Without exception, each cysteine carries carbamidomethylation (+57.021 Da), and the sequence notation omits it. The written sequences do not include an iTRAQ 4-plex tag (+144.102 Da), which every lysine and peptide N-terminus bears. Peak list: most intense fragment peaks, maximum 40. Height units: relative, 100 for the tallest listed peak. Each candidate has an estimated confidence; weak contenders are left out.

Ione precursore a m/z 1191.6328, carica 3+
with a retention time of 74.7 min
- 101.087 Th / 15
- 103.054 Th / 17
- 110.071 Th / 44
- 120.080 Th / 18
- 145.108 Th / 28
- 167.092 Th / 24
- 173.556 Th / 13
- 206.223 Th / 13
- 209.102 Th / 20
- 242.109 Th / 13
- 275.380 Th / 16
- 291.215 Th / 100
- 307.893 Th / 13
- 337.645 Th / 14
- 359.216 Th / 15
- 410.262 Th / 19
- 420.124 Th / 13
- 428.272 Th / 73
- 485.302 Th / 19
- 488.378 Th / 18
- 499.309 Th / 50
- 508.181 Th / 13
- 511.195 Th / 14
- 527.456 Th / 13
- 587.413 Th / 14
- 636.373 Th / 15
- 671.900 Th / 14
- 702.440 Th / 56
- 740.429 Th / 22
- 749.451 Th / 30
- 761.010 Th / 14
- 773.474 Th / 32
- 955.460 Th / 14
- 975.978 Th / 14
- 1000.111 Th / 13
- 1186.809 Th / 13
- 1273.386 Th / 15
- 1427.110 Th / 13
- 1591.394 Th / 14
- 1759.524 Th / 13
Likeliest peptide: KVADALTNAVAHVDDM[Oxidation]PNALSALSDLHAHK
ID confidence: fairly confident, 90%
PTMs: oxidation on M16
Chemical formula: C146[13C]9H254N43[15N]3O48S
Calculated mass: 3571.8782 Da
Precursor mass error: -0.5 ppm
Explained intensity: 61%
Bonds covered: 10 of 29
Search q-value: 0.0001
Protein: Hemoglobin subunit alpha (HBA1, P69905)
Residues: 62-91
Observed mass: 3571.877 Da
Explained peaks: y1 = 291.215; y2 = 428.272; y3 = 499.309; y4 = 636.373; y5 = 749.451; b3 = 587.413; b4 = 702.440; b5 = 773.474; b11 2+ = 671.900; b12 2+ = 740.429; y2-H2O = 410.262; b7-H2O 2+ = 485.302; a2 = 488.378; int AH = 209.102; H immonium = 110.071; cleaved tag = 145.108

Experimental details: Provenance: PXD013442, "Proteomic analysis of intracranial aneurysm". Source species: Homo sapiens. Conditions of this sample: material: brain vessel tissue; groups in itraq mix: control and three intracranial aneurysm subgroups (pooled). The digest was prepared with trypsin. Fragmentation was carried out by HCD, with LTQ Orbitrap as the instrument.